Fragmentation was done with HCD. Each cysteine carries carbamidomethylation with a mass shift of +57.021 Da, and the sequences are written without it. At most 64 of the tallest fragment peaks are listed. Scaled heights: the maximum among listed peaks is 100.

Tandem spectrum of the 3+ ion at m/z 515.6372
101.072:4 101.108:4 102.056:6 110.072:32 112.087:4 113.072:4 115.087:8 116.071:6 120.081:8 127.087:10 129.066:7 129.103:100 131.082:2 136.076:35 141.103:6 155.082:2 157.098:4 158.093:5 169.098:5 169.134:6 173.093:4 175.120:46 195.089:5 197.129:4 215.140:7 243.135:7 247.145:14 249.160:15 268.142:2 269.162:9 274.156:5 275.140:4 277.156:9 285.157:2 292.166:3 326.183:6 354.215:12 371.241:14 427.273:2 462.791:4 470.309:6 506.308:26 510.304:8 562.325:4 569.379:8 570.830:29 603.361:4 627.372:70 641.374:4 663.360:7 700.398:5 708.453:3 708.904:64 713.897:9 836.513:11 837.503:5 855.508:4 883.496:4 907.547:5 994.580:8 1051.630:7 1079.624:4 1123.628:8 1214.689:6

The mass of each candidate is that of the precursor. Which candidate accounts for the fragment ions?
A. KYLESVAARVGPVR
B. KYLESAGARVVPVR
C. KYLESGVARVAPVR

KYLESAGARVVPVR, listed as B.

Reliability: very high, 99%
Assignments: 101.072 (internal AG-CO); 101.108 (a1); 102.056 (Imm-E); 112.087 (Imm-R-NH3); 129.066 (internal AG); 136.076 (Imm-Y); 158.093 (y1-NH3); 169.134 (internal VP-CO); 175.120 (y1); 197.129 (internal VP); 215.140 (internal LE-CO); 243.135 (internal LE); 249.160 (internal YL-CO); 274.156 (b2-H2O); 275.140 (b2-NH3); 277.156 (internal YL); 292.166 (b2); 354.215 (y3-NH3); 371.241 (y3); 427.273 (y8++); 462.791 (y9++); 470.309 (y4); 506.308 (y10++); 569.379 (y5); 570.830 (y11++); 627.372 (y12++); 708.453 (y6-NH3); 708.904 (y13++); 836.513 (y8-NH3); 907.547 (y9-NH3); 994.580 (y10-NH3); 1123.628 (y11-NH3)